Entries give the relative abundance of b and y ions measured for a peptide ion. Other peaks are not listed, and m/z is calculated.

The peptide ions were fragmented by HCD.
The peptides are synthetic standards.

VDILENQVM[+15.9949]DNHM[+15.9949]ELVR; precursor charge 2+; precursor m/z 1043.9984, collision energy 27
(175.119,14) = y1
(274.187,4) = y2
(328.187,17) = b3
(387.271,5) = y3
(441.271,6) = b4
(570.313,7) = b5
(663.349,8) = y5
(702.324,100) = y11^2+
(759.345,14) = y12^2+
(800.408,10) = y6
(812.415,8) = b7
(823.867,14) = y13^2+
(880.409,15) = y14^2+
(911.483,6) = b8
(914.451,17) = y7
(936.951,13) = y15^2+
(994.464,9) = y16^2+
(1029.478,9) = y8
(1173.546,6) = b10
(1176.514,20) = y9
(1275.582,12) = y10
(1403.641,7) = y11
(1517.683,10) = y12
(1646.726,8) = y13
(1912.878,5) = b16

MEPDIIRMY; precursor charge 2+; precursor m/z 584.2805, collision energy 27
(182.081,4) = y1
(261.090,18) = b2
(313.122,1) = y2
(348.199,1) = y5^2+
(358.143,1) = b3
(428.223,1) = b7^2+
(454.239,100) = y7^2+
(469.223,5) = y3
(473.170,1) = b4
(493.744,1) = b8^2+
(518.760,1) = y8^2+
(582.307,9) = y4
(586.254,1) = b5
(695.391,11) = y5
(810.418,11) = y6
(855.439,1) = b7
(907.471,57) = y7
(1036.513,2) = y8

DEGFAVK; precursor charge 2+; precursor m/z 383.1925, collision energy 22
(147.113,15) = y1
(232.647,1) = y4^2+
(245.077,33) = b2
(246.181,9) = y2
(302.098,5) = b3
(317.218,11) = y3
(325.679,1) = y6^2+
(449.167,1) = b4
(464.287,7) = y4
(520.204,2) = b5
(521.308,100) = y5
(650.351,4) = y6

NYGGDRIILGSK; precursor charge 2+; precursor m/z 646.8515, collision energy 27
(147.113,43) = y1
(234.145,41) = y2
(278.114,42) = b2
(291.166,100) = y3
(335.135,7) = b3
(388.688,3) = b7^2+
(392.156,2) = b4
(393.763,5) = y7^2+
(404.250,64) = y4
(445.230,4) = b8^2+
(479.788,2) = y9^2+
(501.772,2) = b9^2+
(507.183,10) = b5
(508.298,36) = y10^2+
(517.334,10) = y5
(530.283,6) = b10^2+
(573.799,3) = b11^2+
(589.830,62) = y11^2+
(630.419,4) = y6
(663.284,10) = b6
(776.369,15) = b7
(786.520,19) = y7
(889.453,55) = b8
(901.547,3) = y8
(958.568,13) = y9
(1002.537,61) = b9
(1015.589,83) = y10
(1059.558,37) = b10
(1146.590,35) = b11
(1178.653,4) = y11

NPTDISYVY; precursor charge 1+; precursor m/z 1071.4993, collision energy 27
(212.103,17) = b2
(281.150,3) = y2
(313.151,7) = b3
(428.178,100) = b4
(444.213,2) = y3
(541.262,52) = b5
(628.294,32) = b6
(644.329,1) = y5
(791.357,21) = b7
(890.425,26) = b8
(957.456,4) = y8

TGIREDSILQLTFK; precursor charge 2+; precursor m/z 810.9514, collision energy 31
(147.113,47) = y1
(272.160,2) = b3
(294.181,80) = y2
(395.229,73) = y3
(428.262,6) = b4
(436.727,9) = b8^2+
(493.269,23) = b9^2+
(508.313,38) = y4
(557.299,57) = b10^2+
(557.304,57) = b5
(613.841,12) = b11^2+
(636.372,17) = y5
(664.364,24) = b12^2+
(672.331,37) = b6
(749.456,12) = y6
(759.363,16) = b7
(862.540,2) = y7
(872.447,93) = b8
(949.572,17) = y8
(985.531,100) = b9
(1064.599,5) = y9
(1113.590,85) = b10
(1193.641,8) = y10
(1226.674,43) = b11
(1327.722,42) = b12
(1474.790,15) = b13

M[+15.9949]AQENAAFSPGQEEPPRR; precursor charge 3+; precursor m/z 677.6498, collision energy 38
(175.119,62) = y1
(219.080,34) = b2
(263.166,30) = y4^2+
(327.688,6) = y5^2+
(347.138,38) = b3
(392.209,3) = y6^2+
(428.273,5) = y3
(456.238,5) = y7^2+
(476.181,5) = b4
(484.749,8) = y8^2+
(525.326,100) = y4
(533.275,76) = y9^2+
(576.791,41) = y10^2+
(650.326,58) = y11^2+
(654.368,14) = y5
(661.261,4) = b6
(685.844,62) = y12^2+
(721.363,46) = y13^2+
(778.384,56) = y14^2+
(783.411,4) = y6
(842.906,43) = y15^2+
(906.935,25) = y16^2+
(911.469,2) = y7
(942.453,12) = y17^2+
(968.491,7) = y8
(1065.544,22) = y9
(1152.576,8) = y10
(1299.644,4) = y11
(1370.681,3) = y12

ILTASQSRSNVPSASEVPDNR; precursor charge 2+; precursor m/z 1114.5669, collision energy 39
(175.119,20) = y1
(227.175,13) = b2
(289.162,100) = y2
(328.223,7) = b3
(501.242,19) = y4
(600.310,17) = y5
(1058.559,8) = b10
(1071.506,28) = y10
(1157.627,7) = b11
(1371.650,6) = y13
(1628.824,7) = b16
(1939.972,10) = b19

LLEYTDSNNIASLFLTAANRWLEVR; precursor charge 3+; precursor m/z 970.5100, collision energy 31
(175.119,68) = y1
(227.175,100) = b2
(274.187,33) = y2
(356.218,40) = b3
(738.410,11) = y12^2+
(838.468,41) = y14^2+
(873.986,79) = y15^2+
(930.528,31) = y16^2+
(987.550,42) = y17^2+
(1044.571,49) = y18^2+
(1088.087,91) = y19^2+
(1145.601,78) = y20^2+
(1196.124,89) = y21^2+
(1215.659,15) = y10
(1277.656,84) = y22^2+
(1342.177,47) = y23^2+

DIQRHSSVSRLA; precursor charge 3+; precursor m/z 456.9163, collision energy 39
(203.139,7) = y2
(229.118,8) = b2
(325.672,17) = b5^2+
(357.177,1) = b3
(359.240,4) = y3
(369.188,10) = b6^2+
(412.704,5) = b7^2+
(428.735,9) = y8^2+
(446.272,50) = y4
(506.786,21) = y9^2+
(513.278,28) = b4
(545.341,34) = y5
(570.815,100) = y10^2+
(627.357,5) = y11^2+
(632.373,52) = y6
(650.337,10) = b5
(719.405,43) = y7
(737.369,1) = b6
(824.401,2) = b7
(856.464,16) = y8

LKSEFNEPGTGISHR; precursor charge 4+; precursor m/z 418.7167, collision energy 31
(175.119,32) = y1
(200.109,8) = y3^2+
(242.186,12) = b2
(275.484,26) = y8^3+
(285.161,7) = y5^2+
(312.178,14) = y2
(335.685,15) = y6^2+
(360.190,7) = b6^2+
(364.196,24) = y7^2+
(399.210,75) = y3
(412.722,100) = y8^2+
(424.711,3) = b7^2+
(458.261,8) = b4
(477.244,2) = y9^2+
(512.294,18) = y4
(569.315,62) = y5
(605.329,10) = b5
(670.363,34) = y6
(719.372,18) = b6
(727.385,76) = y7
(824.437,7) = y8
(848.415,3) = b7